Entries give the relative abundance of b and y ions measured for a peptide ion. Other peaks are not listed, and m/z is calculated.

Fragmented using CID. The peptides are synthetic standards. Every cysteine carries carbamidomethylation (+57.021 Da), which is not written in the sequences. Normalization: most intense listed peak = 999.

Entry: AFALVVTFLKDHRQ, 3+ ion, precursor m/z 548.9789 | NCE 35
219.11:386 (b2)
278.14:4 (y4(2+))
290.15:345 (b3)
303.18:14 (y2)
342.18:15 (y5(2+))
398.72:13 (y6(2+))
403.23:150 (b4)
440.24:140 (y3)
472.26:100 (y7(2+))
502.30:132 (b5)
522.78:313 (y8(2+))
555.26:25 (y4)
572.32:553 (y9(2+))
601.37:30 (b6)
603.35:12 (b11(2+))
621.85:999 (y10(2+))
671.88:10 (b12(2+))
678.39:800 (y11(2+))
683.36:21 (y5)
702.42:17 (b7)
749.93:25 (b13(2+))
787.45:178 (y13(2+))
796.44:11 (y6)
849.49:2 (b8)
943.51:4 (y7)
962.57:7 (b9)
1044.56:1 (y8)
1090.67:1 (b10)
1143.63:1 (y9)
1205.69:6 (b11)
1242.70:1 (y10)
1355.78:1 (y11)

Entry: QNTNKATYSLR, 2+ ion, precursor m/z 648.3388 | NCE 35
175.12:1 (y1)
243.11:14 (b2)
288.20:11 (y2)
320.18:1 (y5(2+))
344.16:8 (b3)
355.70:1 (y6(2+))
375.24:47 (y3)
419.74:5 (y7(2+))
458.20:5 (b4)
461.22:1 (b8(2+))
538.30:68 (y4)
561.28:2 (b10(2+))
584.31:18 (y10(2+))
586.29:8 (b5)
639.35:999 (y5)
657.33:3 (b6)
710.38:303 (y6)
758.38:7 (b7)
838.48:64 (y7)
921.44:8 (b8)
952.52:47 (y8)
1008.47:2 (b9)
1053.57:71 (y9)
1121.56:9 (b10)
1167.61:2 (y10)

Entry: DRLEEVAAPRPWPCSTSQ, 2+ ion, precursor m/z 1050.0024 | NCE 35
335.16:1 (y3)
385.22:6 (b3)
422.19:3 (y4)
491.25:1 (b9(2+))
514.26:46 (b4)
569.30:2 (b10(2+))
582.22:3 (y5)
608.28:4 (y10(2+))
643.30:64 (b5)
679.27:79 (y6)
679.32:79 (y12(2+))
710.87:5 (b12(2+))
742.37:22 (b6)
759.40:10 (b13(2+))
793.38:3 (y14(2+))
813.41:45 (b7)
839.41:21 (b14(2+))
865.35:11 (y7)
882.93:7 (b15(2+))
884.45:73 (b8)
914.44:3 (y16(2+))
933.45:24 (b16(2+))
962.40:68 (y8)
976.97:281 (b17(2+))
981.50:12 (b9)
992.49:999 (y17(2+))
1118.50:7 (y9)
1137.60:30 (b10)
1215.56:100 (y10)
1234.65:4 (b11)
1286.59:66 (y11)
1357.63:59 (y12)
1420.73:6 (b12)
1456.70:79 (y13)
1517.79:1 (b13)
1585.74:52 (y14)
1677.82:1 (b14)
1714.79:7 (y15)
1764.85:1 (b15)
1827.87:18 (y16)
1952.93:1 (b17)

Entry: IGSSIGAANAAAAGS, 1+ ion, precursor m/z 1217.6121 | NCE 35
345.18:1 (b4)
458.26:9 (b5)
515.28:6 (b6)
561.26:27 (y7)
586.32:17 (b7)
632.30:77 (y8)
657.36:98 (b8)
703.34:26 (y9)
760.36:209 (y10)
771.40:115 (b9)
842.44:275 (b10)
873.44:83 (y11)
913.47:336 (b11)
960.47:78 (y12)
984.51:582 (b12)
1047.51:138 (y13)
1055.55:999 (b13)
1104.53:37 (y14)
1112.57:523 (b14)

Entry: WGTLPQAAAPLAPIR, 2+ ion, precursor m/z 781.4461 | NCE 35
244.11:12 (b2)
288.20:2 (y2)
345.16:139 (b3)
369.24:7 (y7(2+))
385.26:134 (y3)
440.27:124 (y9(2+))
456.29:50 (y4)
458.24:90 (b4)
504.30:4 (y10(2+))
552.83:173 (y11(2+))
555.29:9 (b5)
569.38:9 (y5)
609.37:37 (y12(2+))
659.90:10 (y13(2+))
666.43:500 (y6)
683.35:22 (b6)
688.41:6 (y14(2+))
737.47:290 (y7)
754.39:46 (b7)
808.50:247 (y8)
825.43:57 (b8)
879.54:204 (y9)
896.46:125 (b9)
993.52:4 (b10)
1007.60:43 (y10)
1104.65:999 (y11)
1106.60:186 (b11)
1177.64:83 (b12)
1217.74:21 (y12)
1274.69:1 (b13)
1318.78:5 (y13)
1375.81:2 (y14)
1387.77:13 (b14)

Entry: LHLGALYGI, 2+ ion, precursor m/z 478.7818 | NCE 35
189.12:378 (y2)
211.13:1 (b4(2+))
246.65:1 (b5(2+))
251.15:42 (b2)
303.19:1 (b6(2+))
352.19:431 (y3)
364.23:43 (b3)
384.72:41 (b7(2+))
413.23:266 (b8(2+))
421.26:19 (b4)
422.24:9 (y8(2+))
465.27:146 (y4)
492.29:212 (b5)
536.31:13 (y5)
593.33:29 (y6)
605.38:582 (b6)
706.41:44 (y7)
768.44:999 (b7)
825.46:483 (b8)
843.47:15 (y8)

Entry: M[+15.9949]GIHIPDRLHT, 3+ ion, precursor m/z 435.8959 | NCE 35
129.07:24 (y2(2+))
205.06:74 (b2)
228.11:28 (b4(2+))
257.12:17 (y2)
263.66:171 (y4(2+))
284.65:46 (b5(2+))
318.15:199 (b3)
321.17:6 (y5(2+))
369.70:741 (y6(2+))
390.69:980 (b7(2+))
426.24:453 (y7(2+))
455.21:235 (b4)
468.74:33 (b8(2+))
494.77:354 (y8(2+))
525.28:57 (b9(2+))
526.31:42 (y4)
551.31:185 (y9(2+))
568.29:177 (b5)
579.82:769 (y10(2+))
593.81:999 (b10(2+))
641.34:13 (y5)
665.34:80 (b6)
738.39:454 (y6)
780.37:150 (b7)
851.47:15 (y7)
936.47:3 (b8)
1049.56:12 (b9)

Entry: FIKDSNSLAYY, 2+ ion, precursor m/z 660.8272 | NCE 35
261.16:72 (b2)
345.14:536 (y2)
353.18:2 (b6(2+))
389.25:50 (b3)
396.70:3 (b7(2+))
416.18:122 (y3)
453.24:15 (b8(2+))
488.76:155 (b9(2+))
504.28:47 (b4)
529.27:41 (y4)
570.29:611 (b10(2+))
587.29:10 (y10(2+))
591.31:19 (b5)
616.30:36 (y5)
705.36:74 (b6)
730.34:12 (y6)
792.39:48 (b7)
817.37:9 (y7)
905.47:270 (b8)
932.40:74 (y8)
976.51:999 (b9)
1060.49:226 (y9)
1139.57:248 (b10)
1173.58:1 (y10)

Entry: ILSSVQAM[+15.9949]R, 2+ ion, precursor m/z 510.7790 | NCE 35
175.12:23 (y1)
227.18:243 (b2)
261.13:4 (y4(2+))
310.66:11 (y5(2+))
314.21:72 (b3)
322.15:42 (y2)
354.18:4 (y6(2+))
393.19:124 (y3)
397.69:125 (y7(2+))
401.24:22 (b4)
454.24:81 (y8(2+))
500.31:137 (b5)
521.25:287 (y4)
620.32:85 (y5)
628.37:42 (b6)
699.40:28 (b7)
707.35:138 (y6)
794.38:999 (y7)
846.44:18 (b8)
907.47:16 (y8)

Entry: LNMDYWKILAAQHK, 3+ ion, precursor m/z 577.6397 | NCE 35
228.13:110 (b2)
242.14:13 (y4(2+))
277.66:17 (y5(2+))
284.17:16 (y2)
334.20:39 (y6(2+))
359.17:11 (b3)
390.74:12 (y7(2+))
412.23:23 (y3)
454.79:30 (y8(2+))
474.20:30 (b4)
476.22:14 (b7(2+))
483.27:88 (y4)
532.77:35 (b8(2+))
547.83:77 (y9(2+))
554.30:278 (y5)
589.31:11 (b9(2+))
624.83:19 (b10(2+))
629.36:108 (y10(2+))
637.27:18 (b5)
660.34:4 (b11(2+))
667.39:120 (y6)
686.87:281 (y11(2+))
724.37:26 (b12(2+))
752.39:999 (y12(2+))
780.47:37 (y7)
792.90:51 (b13(2+))
809.41:478 (y13(2+))
823.34:38 (b6)
908.57:6 (y8)
951.44:38 (b7)
1064.52:45 (b8)
1094.65:5 (y9)
1177.61:5 (b9)
1319.68:2 (b11)

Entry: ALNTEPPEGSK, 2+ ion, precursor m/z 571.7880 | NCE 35
185.13:14 (b2)
234.14:1 (y2)
291.17:13 (y3)
299.17:22 (b3)
372.18:4 (y7(2+))
400.22:45 (b4)
479.73:136 (y9(2+))
517.26:10 (y5)
529.26:559 (b5)
536.27:7 (y10(2+))
614.31:999 (y6)
626.31:5 (b6)
723.37:1 (b7)
743.36:93 (y7)
844.40:77 (y8)
852.41:24 (b8)
909.43:4 (b9)
958.45:76 (y9)
996.46:11 (b10)